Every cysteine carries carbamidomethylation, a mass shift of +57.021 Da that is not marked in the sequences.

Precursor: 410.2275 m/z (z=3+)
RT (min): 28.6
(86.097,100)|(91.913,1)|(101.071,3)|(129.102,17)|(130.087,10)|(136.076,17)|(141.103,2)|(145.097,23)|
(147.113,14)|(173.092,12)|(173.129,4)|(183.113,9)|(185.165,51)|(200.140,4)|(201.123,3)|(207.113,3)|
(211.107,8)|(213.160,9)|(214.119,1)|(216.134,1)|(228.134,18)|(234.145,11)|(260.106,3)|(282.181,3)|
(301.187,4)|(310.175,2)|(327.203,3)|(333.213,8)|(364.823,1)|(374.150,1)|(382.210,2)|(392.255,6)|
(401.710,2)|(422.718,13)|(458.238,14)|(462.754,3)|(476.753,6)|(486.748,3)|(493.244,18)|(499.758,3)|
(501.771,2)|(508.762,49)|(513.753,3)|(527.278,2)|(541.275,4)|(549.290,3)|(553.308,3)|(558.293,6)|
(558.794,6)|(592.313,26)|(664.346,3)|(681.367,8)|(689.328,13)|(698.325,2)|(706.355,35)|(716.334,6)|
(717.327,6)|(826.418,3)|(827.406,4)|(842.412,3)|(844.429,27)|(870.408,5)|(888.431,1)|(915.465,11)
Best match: LVTAYQRSYK - 0.99
Modified residues: none; Formula: C56H89N15O16; Cleavages seen: 8 of 9; Source protein: Chromodomain-helicase-DNA-binding protein 8 (CHD8, Q9HCK8); Taxon: Homo sapiens; Precursor neutral mass: 1227.661 Da; Residues whose order the peaks leave open: R7-S8
Identified fragments:
(86.097,100) L/I immonium|(91.913,1) none|(101.071,3) Q immonium|(129.102,17) y1-H2O|(130.087,10) y1-NH3|(136.076,17) Y immonium|(141.103,2) none|(145.097,23) TA-CO internal|
(147.113,14) y1|(173.092,12) TA internal|(173.129,4) VT-CO internal|(183.113,9) VT-H2O internal|(185.165,51) a2|(200.140,4) none|(201.123,3) VT internal|(207.113,3) none|
(211.107,8) none|(213.160,9) b2|(214.119,1) none|(216.134,1) none|(228.134,18) none|(234.145,11) none|(260.106,3) none|(282.181,3) none|
(301.187,4) none|(310.175,2) y2|(327.203,3) none|(333.213,8) none|(364.823,1) none|(374.150,1) none|(382.210,2) none|(392.255,6) none|
(401.710,2) none|(422.718,13) y6²⁺|(458.238,14) y7²⁺|(462.754,3) none|(476.753,6) none|(486.748,3) none|(493.244,18) none|(499.758,3) y8-H2O²⁺|
(501.771,2) none|(508.762,49) y8²⁺|(513.753,3) none|(527.278,2) none|(541.275,4) none|(549.290,3) y9-H2O²⁺|(553.308,3) y4|(558.293,6) y9²⁺|
(558.794,6) y9²⁺ M+1|(592.313,26) none|(664.346,3) y5-NH3|(681.367,8) y5|(689.328,13) none|(698.325,2) none|(706.355,35) none|(716.334,6) none|
(717.327,6) none|(826.418,3) y6-H2O|(827.406,4) y6-NH3|(842.412,3) none|(844.429,27) y6|(870.408,5) none|(888.431,1) none|(915.465,11) y7

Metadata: Sample source (organism): Homo sapiens. The sample: strain: U2OS; extract: His10-SUMO-2 conjugate purification (denaturing). Proteins were cut into peptides with trypsin. MS/MS fragmentation: HCD.